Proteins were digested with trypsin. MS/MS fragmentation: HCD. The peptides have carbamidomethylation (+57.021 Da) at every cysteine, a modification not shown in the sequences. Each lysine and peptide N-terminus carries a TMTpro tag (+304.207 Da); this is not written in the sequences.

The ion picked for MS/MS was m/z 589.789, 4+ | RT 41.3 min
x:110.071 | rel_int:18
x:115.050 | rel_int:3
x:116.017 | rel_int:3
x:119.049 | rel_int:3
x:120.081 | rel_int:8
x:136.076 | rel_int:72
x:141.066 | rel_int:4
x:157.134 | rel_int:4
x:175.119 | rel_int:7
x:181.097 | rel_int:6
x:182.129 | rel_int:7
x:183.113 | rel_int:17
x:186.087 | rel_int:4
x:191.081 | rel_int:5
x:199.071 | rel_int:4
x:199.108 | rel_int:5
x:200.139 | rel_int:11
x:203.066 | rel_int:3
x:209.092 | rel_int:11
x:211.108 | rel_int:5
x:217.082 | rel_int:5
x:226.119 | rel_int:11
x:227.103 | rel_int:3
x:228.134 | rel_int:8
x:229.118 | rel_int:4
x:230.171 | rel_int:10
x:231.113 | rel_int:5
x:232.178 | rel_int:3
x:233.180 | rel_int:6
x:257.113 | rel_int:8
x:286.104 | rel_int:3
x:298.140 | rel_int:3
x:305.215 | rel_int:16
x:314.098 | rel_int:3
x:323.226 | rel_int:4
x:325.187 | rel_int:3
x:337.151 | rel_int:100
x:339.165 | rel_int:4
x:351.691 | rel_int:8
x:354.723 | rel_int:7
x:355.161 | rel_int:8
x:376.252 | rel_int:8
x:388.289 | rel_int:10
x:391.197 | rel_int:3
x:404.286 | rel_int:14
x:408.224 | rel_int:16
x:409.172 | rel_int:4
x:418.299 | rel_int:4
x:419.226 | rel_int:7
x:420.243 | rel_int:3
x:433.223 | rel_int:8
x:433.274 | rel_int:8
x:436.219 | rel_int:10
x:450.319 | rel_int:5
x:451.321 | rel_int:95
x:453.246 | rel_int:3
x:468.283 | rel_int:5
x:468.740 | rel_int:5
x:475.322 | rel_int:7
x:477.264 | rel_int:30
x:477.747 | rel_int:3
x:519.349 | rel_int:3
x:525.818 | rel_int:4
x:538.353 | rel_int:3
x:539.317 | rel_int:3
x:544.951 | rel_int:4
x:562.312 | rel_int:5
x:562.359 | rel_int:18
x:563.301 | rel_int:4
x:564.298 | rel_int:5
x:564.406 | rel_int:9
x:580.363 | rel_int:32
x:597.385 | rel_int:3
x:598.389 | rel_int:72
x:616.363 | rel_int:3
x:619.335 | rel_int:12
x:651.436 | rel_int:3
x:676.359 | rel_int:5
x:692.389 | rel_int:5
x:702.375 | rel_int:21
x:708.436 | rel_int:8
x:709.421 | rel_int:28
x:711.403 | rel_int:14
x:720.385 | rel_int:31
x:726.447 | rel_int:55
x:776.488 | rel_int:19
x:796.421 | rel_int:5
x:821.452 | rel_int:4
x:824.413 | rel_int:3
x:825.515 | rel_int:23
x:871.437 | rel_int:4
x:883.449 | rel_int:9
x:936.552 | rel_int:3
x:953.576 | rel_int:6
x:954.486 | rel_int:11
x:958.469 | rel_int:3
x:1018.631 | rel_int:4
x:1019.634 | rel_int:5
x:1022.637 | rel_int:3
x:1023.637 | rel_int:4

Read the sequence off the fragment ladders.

The precursor, m/z 589.789 with charge state 4+, has neutral mass 2355.127 Da.

y ions: C-terminus first, starting mass water plus a proton (19.018):
y1 451.321: +432.303 = K(+304.21)
y2 580.363: +129.042 = E
y3 711.403: +131.040 = M
y4 871.437: +160.034 = C(+57.02)
y5 958.469: +87.032 = S
Mass difference, last y ion to MH+: 1397.67 = residues not identified by this step

b ions: N-terminus first, starting mass one proton (1.007):
b1 376.252: +375.245 = A with the terminal +304.21
b2 433.274: +57.022 = G
b3 562.312: +129.038 = E
b4 619.335: +57.023 = G
b5 720.385: +101.050 = T
b6 883.449: +163.064 = Y
b7 954.486: +71.037 = A

Across the two ladders, b 954.486 to the complement of y 958.469: 444.19 = residues not identified by this step

Partial sequence: AGEGTYA[444.19]SCMEK.

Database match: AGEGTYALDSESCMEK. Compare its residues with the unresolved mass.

444.19 = LDSE (calculated 444.186)
The peptide's calculated mass is 2355.122 Da.

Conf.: 99%
Fragment ions:
m/z 451.321: y1
m/z 580.363: y2
m/z 711.403: y3
m/z 871.437: y4
m/z 436.219: y4++
m/z 958.469: y5
m/z 376.252: b1
m/z 433.274: b2
m/z 562.312: b3
m/z 619.335: b4
m/z 720.385: b5
m/z 883.449: b6
m/z 954.486: b7
m/z 562.359: y2-H2O
m/z 702.375: b5-H2O
m/z 692.389: a5
m/z 136.076: imm(Y)
m/z 305.215: intact tag